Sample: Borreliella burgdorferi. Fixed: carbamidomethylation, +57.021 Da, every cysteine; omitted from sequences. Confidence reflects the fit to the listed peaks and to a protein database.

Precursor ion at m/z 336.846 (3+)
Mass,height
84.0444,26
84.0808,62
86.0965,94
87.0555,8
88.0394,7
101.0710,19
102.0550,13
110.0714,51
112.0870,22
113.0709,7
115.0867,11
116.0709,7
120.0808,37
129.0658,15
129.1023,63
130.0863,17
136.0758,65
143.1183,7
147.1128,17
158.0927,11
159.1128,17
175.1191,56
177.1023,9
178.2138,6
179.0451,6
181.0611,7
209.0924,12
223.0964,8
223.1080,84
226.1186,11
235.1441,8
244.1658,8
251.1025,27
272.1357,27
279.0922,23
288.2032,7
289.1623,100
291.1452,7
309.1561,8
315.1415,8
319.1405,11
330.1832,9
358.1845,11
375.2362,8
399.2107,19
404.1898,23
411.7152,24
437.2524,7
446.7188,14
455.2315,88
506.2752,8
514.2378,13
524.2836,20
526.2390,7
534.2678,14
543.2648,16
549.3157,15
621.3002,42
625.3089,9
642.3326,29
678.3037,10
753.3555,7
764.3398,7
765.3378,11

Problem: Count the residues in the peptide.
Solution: Residue count: 8.

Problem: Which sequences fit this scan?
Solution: VSYVRN[Deamidated]NR, highly likely

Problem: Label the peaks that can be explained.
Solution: 175.1191 is y1; 289.1623 is y2; 404.1898 is y3; 330.1832 is y5²⁺; 411.7152 is y6²⁺; 455.2315 is y7²⁺; 158.0927 is y1-NH3; 272.1357 is y2-NH3; 543.2648 is y4-NH3; 642.3326 is y5-NH3; 446.7188 is y7-NH3²⁺; 159.1128 is a2; 506.2752 is internal SYVR; 534.2678 is internal YVRN[Deamidated]; 87.0555 is N immonium; 112.0870 is R-NH3 immonium; 136.0758 is Y immonium

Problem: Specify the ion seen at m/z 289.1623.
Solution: Ion y2 is the peak at m/z 289.1623: the last 2 residues (NR), charge 1+.

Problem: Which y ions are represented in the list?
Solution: y1, y2, y3, y5, y6 and y7.